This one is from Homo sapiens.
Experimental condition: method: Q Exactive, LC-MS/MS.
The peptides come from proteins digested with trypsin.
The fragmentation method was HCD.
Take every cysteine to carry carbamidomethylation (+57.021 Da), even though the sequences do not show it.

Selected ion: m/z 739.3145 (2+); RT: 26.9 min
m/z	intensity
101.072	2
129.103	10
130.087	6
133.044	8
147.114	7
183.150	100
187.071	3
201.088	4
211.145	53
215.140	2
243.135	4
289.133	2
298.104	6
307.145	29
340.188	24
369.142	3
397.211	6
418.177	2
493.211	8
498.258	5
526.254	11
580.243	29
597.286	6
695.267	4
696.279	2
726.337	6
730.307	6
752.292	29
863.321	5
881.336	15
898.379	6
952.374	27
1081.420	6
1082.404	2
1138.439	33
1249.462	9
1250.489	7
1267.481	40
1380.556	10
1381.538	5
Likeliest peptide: PLEGQ[Deamidated]AEGDSGECK
Reliability: firm
Modified residues: deamidation on Q5 | Precursor error: +7.2 ppm | Matched intensity: 95% | From protein: Nuclear pore complex protein Nup50 (NUP50, Q9UKX7) | Protein positions: 321-334 | Protein's organism: Homo sapiens
Marked peaks: y1-H2O = 129.10, y1-NH3 = 130.09, C(cam) immonium = 133.04, y1 = 147.11, a2 = 183.15, int(EG) = 187.07, int(Q[Deamidated]A) = 201.09, b2 = 211.15, int(LE-CO) = 215.14, int(LE) = 243.14, y2-H2O = 289.13, y2 = 307.15, b3 = 340.19, b4 = 397.21, y3-H2O = 418.18, y4 = 493.21, a5 = 498.26, b5 = 526.25, y5 = 580.24, b6 = 597.29, y6 = 695.27, b7 = 726.34, p-H2O^2+ = 730.31, y7 = 752.29, y8-H2O = 863.32, y8 = 881.34, b9 = 898.38, y9 = 952.37, y10 = 1081.42, y11 = 1138.44, y12-H2O = 1249.46, y12 = 1267.48, y13 = 1380.56